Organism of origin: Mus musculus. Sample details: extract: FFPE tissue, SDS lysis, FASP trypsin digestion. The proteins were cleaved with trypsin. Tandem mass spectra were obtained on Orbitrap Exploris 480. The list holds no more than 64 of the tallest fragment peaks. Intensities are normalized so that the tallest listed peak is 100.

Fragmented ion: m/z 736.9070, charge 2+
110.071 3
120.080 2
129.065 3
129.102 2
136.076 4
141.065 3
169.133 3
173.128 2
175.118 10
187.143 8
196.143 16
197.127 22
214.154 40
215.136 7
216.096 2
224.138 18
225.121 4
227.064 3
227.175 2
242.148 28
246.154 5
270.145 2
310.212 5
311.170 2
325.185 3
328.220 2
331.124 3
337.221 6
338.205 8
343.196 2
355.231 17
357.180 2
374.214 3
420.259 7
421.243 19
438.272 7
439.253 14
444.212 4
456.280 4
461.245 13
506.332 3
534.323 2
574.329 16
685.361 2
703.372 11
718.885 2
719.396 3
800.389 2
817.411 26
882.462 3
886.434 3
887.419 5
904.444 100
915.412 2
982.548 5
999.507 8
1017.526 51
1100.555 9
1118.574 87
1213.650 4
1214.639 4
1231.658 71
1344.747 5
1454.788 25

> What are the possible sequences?
1. QLLTLSNELSQAR (0.99)

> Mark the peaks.
175.118 y1
246.154 y2
374.214 y3
461.245 y4
574.329 y5
703.372 y6
817.411 y7
904.444 y8
1017.526 y9
1118.574 y10
1231.658 y11
1344.747 y12
242.148 b2
355.231 b3
456.280 b4
444.212 y4-NH3
685.361 y6-H2O
800.389 y7-NH3
886.434 y8-H2O
887.419 y8-NH3
999.507 y9-H2O
1100.555 y10-H2O
1213.650 y11-H2O
1214.639 y11-NH3
224.138 b2-H2O
225.121 b2-NH3
337.221 b3-H2O
338.205 b3-NH3
438.272 b4-H2O
439.253 b4-NH3
882.462 b8-NH3
214.154 a2
187.143 internal-LT-CO
197.127 internal-LT-H2O
215.136 internal-LT
216.096 internal-SQ
227.175 internal-LL
310.212 internal-LLT-H2O
328.220 internal-LLT
331.124 internal-SNE

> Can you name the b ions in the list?
b2, b3 and b4.

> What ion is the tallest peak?
The peak at m/z 904.444 is the ion y8, which here means the last 8 residues (SNELSQAR), charge 1+.